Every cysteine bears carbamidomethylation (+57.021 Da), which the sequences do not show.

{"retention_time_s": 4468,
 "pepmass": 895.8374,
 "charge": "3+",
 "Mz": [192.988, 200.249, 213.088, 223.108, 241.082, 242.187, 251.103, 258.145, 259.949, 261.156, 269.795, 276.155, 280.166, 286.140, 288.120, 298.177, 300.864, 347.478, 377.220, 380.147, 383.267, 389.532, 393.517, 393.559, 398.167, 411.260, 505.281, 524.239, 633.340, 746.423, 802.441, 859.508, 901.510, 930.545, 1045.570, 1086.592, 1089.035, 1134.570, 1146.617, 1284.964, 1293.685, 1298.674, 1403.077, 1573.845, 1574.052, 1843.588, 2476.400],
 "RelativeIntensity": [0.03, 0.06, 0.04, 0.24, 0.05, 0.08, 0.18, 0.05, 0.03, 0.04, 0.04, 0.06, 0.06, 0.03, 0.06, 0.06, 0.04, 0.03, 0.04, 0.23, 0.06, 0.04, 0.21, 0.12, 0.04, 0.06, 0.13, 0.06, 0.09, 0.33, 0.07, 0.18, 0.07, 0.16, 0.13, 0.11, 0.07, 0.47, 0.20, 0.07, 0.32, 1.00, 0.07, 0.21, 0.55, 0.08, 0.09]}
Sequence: LKPTVIIGASGQGGIFTDAILQQMVK
Estimated probability: 90%
Mods: none; Theoretical neutral mass: 2684.4935 Da; Precursor mass error: -1.2 ppm; Protein: Malic enzyme (A0A3Q0KLC0); Position in protein: 403-428
Labelled peaks: b2 at 242.187 | int. PTV-H2O at 280.166 | int. TDA at 288.120 | int. PTV at 298.177 | y3 at 377.220 | b7^2 at 383.267 | int. PTVI at 411.260 | y4 at 505.281 | y5 at 633.340 | y6 at 746.423 | y7 at 859.508 | y8 at 930.545 | y9 at 1045.570 | y10 at 1146.617 | y11 at 1293.685

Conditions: Material from Schistosoma mansoni was analysed. Recorded for this sample: material: esophageal fragment; time: adult, 45 days after mouse infection. Digest: trypsin.